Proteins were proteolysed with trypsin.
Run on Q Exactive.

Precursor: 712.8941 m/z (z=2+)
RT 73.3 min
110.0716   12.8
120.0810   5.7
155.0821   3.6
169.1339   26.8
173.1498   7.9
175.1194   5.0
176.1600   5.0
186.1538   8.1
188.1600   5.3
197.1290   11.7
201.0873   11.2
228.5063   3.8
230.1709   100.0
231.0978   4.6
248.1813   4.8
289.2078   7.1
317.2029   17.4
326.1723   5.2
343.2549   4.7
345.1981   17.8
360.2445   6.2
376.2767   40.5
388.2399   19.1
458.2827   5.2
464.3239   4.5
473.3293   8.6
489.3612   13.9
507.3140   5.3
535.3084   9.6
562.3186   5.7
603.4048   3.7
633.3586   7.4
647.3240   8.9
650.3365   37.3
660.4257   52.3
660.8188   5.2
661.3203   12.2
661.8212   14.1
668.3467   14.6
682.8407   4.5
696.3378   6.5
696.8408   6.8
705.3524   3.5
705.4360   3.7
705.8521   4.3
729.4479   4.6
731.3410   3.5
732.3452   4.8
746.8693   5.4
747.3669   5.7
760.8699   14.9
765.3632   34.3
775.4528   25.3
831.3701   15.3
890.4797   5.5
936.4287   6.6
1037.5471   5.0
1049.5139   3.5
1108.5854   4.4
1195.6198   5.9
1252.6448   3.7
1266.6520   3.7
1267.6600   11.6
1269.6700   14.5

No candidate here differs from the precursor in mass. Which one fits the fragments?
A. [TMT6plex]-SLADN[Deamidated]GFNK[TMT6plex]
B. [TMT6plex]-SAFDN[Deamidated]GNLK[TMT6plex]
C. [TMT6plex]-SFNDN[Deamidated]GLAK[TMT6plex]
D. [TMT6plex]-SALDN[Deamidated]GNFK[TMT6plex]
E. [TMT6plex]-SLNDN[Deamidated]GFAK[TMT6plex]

Answer: B, [TMT6plex]-SAFDN[Deamidated]GNLK[TMT6plex].

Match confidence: 0.99
Peak labels:
* 120.0810 = immonium F
* 230.1709 = intact tag
* 289.2078 = a1
* 317.2029 = b1
* 360.2445 = a2
* 376.2767 = y1
* 388.2399 = b2
* 489.3612 = y2
* 507.3140 = a3
* 535.3084 = b3
* 603.4048 = y3
* 650.3365 = b4
* 660.4257 = y4
* 765.3632 = b5
* 775.4528 = y5
* 890.4797 = y6
* 936.4287 = b7
* 1037.5471 = y7
* 1049.5139 = b8
* 1108.5854 = y8